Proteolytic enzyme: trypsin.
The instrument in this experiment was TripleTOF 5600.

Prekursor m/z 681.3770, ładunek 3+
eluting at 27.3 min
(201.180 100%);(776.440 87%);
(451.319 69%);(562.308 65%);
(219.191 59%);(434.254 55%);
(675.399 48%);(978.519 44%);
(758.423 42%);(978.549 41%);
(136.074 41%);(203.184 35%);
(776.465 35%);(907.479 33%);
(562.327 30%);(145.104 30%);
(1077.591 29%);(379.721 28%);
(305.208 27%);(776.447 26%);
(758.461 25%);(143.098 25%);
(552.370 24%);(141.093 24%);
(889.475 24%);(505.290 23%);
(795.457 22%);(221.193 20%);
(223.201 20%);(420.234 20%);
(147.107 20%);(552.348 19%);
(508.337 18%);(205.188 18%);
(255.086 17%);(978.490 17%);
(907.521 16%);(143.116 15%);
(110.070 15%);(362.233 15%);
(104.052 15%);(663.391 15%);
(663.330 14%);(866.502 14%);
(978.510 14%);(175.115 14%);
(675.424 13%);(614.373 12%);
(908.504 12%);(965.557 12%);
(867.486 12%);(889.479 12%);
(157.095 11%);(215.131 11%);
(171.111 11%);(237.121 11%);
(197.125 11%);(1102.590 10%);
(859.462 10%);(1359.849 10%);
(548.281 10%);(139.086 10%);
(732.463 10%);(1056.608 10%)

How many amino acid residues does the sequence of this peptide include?
Residue count: 14.

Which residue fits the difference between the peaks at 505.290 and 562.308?
The gap is 57.018, which matches glycine (G), residue mass 57.021.

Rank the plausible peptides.
[iTRAQ8plex]-EAGITMAVVADQTK[iTRAQ8plex] (confidence 99%)

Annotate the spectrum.
y1 = 451.319 | y2 = 552.370 | y4 = 795.457 | y5 = 866.502 | y6 = 965.557 | b1 = 434.254 | b2 = 505.290 | b3 = 562.308 | b4 = 675.399 | b5 = 776.447 | b6 = 907.479 | b7 = 978.519 | b8 = 1077.591 | y3-NH3 = 663.391 | b5-H2O = 758.423 | b6-H2O = 889.475 | imm(M) = 104.052

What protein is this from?
Triosephosphate isomerase (Ahy_A08g039181, A0A445BVJ1), residues 136 to 149 (shared; other genes: 1).

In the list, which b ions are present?
b1, b2, b3, b4, b5, b6, b7 and b8.

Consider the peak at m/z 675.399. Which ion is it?
Ion: b4. m/z: 675.399. Corresponds to the first 4 residues (EAGI), charge 1+.